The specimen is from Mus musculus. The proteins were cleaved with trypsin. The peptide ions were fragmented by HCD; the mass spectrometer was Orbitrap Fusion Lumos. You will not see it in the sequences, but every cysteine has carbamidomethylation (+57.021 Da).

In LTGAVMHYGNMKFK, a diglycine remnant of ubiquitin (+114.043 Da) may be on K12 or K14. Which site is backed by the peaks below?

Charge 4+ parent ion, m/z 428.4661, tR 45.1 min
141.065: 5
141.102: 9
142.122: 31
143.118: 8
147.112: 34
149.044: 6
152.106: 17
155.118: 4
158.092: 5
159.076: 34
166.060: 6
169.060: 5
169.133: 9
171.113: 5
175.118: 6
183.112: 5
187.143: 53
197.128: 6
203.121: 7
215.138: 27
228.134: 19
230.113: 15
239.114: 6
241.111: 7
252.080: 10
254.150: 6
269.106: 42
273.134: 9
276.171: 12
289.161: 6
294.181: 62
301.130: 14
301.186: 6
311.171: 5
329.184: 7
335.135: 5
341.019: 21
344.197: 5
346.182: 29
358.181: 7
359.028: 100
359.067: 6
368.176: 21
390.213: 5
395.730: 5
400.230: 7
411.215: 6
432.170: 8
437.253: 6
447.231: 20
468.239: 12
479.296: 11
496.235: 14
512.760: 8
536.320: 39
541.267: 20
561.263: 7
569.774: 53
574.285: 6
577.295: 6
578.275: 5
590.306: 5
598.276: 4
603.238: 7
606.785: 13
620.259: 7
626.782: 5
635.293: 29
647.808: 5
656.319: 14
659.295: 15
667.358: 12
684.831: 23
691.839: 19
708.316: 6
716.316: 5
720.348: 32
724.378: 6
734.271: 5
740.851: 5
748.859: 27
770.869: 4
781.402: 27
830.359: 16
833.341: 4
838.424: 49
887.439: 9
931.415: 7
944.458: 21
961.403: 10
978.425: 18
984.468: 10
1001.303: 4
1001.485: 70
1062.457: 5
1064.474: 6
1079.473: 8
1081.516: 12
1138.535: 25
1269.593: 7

Localization to K12 is in line with y1 at 147.112 and y2 at 294.181; localization to K14 is not. The site turns out to be K12: LTGAVMHYGNMK(gg)FK.

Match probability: 99%
Peak annotations: y1 147.112, y2 294.181, y3 536.320, y4 667.358, y5 781.402, y6 838.424, y7 1001.485, y8 1138.535, y8++ 569.774, y9 1269.593, y9++ 635.293, y10++ 684.831, y11++ 720.348, y12++ 748.859, b2 215.138, y2-H2O 276.171, y7-NH3 984.468, y8-NH3++ 561.263, y9-NH3++ 626.782, b2-H2O 197.128, b3-H2O 254.150, a2 187.143, internal-TG-H2O 141.065, internal-AV-CO 143.118, internal-TG 159.076, internal-AV 171.113, internal-GAV 228.134, internal-TGA 230.113, internal-MH-CO 241.111, internal-MH 269.106, internal-HY-CO 273.134, internal-HY 301.130, internal-TGAV 329.184, internal-YGN 335.135, internal-VMH 368.176, internal-K(gg)F 390.213, internal-MHY 432.170